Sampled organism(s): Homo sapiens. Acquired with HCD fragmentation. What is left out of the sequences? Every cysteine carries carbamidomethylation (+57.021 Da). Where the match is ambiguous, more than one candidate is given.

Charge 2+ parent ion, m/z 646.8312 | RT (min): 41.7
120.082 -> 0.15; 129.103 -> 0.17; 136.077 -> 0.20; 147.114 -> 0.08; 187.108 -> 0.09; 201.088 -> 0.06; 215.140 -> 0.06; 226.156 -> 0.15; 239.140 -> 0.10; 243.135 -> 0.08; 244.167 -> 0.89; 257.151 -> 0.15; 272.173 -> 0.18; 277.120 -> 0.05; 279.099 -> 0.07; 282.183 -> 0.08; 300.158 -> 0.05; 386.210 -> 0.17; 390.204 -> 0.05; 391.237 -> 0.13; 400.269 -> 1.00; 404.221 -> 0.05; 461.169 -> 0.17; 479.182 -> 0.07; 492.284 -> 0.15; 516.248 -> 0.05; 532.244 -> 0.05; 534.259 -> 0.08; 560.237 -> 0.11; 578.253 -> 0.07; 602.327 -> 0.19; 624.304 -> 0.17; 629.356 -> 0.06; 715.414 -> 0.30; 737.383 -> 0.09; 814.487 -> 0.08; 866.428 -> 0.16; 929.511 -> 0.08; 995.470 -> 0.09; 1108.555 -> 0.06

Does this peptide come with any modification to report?
No reportable modification.

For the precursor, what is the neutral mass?
Subtract 1.00728 from the m/z and multiply the result by 2: 1291.648 Da.

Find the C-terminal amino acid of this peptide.
Lysine, written K.

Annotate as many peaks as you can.
- 147.114: y1 +K
- 400.269: y3 +PR
- 602.327: y5 +SD
- 715.414: y6 +L
- 814.487: y7 +V
- 929.511: y8 +D
- 201.088: b2 +EA
- 479.182: b4 +YD
- 578.253: b5 +V
- 129.103: y1-H2O
- 461.169: b4-H2O
- 560.237: b5-H2O
- 136.077: imm Y

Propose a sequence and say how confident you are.
  EAYDVLSDPRK: 99%

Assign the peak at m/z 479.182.
m/z 479.182 is labelled b4, which refers to the first 4 residues (EAYD), charge 1+.

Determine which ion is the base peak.
The peak at m/z 400.269 is y3: the last 3 residues (PRK), charge 1+.

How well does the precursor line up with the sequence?
Theoretical m/z 646.8277; mass error +5.4 ppm.